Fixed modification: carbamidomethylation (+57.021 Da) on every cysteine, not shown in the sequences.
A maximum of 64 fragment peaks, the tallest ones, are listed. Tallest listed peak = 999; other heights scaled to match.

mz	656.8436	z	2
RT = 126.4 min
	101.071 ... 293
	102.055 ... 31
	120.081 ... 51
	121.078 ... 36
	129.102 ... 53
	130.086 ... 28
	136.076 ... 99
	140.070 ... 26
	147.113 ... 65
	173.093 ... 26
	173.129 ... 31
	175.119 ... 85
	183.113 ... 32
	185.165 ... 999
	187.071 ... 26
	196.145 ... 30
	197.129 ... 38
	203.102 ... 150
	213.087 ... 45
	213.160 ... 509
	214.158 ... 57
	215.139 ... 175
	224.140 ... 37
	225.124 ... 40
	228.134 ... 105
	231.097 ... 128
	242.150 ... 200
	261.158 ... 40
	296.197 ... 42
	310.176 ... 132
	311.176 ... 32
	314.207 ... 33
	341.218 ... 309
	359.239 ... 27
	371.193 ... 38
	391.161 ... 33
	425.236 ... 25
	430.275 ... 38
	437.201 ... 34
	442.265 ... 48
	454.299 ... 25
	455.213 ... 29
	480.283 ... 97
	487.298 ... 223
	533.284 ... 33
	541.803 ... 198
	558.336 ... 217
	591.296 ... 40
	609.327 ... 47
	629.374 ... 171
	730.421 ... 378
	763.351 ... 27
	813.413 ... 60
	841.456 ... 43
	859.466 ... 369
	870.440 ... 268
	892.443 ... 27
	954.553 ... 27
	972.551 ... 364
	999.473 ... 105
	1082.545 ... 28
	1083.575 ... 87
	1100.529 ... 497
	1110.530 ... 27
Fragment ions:
y1 +K: 147.113
y2 +Y: 310.176
y4 +GI: 480.283
y5 +E: 609.327
y7 +GF: 813.413
y8 +G: 870.440
y9 +E: 999.473
y10 +T: 1100.529
b2 +LV: 213.160
b3 +T: 314.207
y1-H2O: 129.102
y1-NH3: 130.086
y11-H2O++: 591.296
b3-H2O: 296.197
b4-H2O: 425.236
a2: 185.165
int EG: 187.071
int TE-CO: 203.102
int TE-H2O: 213.087
int TE: 231.097
int EGGF: 391.161
imm. E: 102.055
imm. F: 120.081
imm. Y: 136.076
Proposed sequence: LVTEGGFEGIYK
Reliability: 0.99
Close rivals: none in contention
Share of listed intensity explained: 47%
Backbone bonds with an ion: 8 of 11
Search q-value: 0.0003
Source protein: GRAM domain-containing protein (LOC112274821, A0A2K1IMD1)
Protein positions: 238-249
Order not shown by the fragments: L1-V2, G6-F7, G9-I10
Likely also present: VLQLETAAGAAIR (2+, m/z 656.88): y1 175.119, b3 341.218, y3 359.239, y4 430.275, b4 454.299, y5 487.298, y6 558.336, y7 629.374, y8 730.421, y9 859.466, y10 972.551

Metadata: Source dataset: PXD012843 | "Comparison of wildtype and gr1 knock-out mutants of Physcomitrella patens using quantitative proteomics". Sample origin: Physcomitrium patens. Sample details: material: protonema; treatment: high light; time: 1 h; mixed genotypes: wild type background (plastid roGFP2 sensor line) and gr1 knockout. Proteins were proteolysed with trypsin. Fragment spectra were generated by HCD and measured on Q Exactive.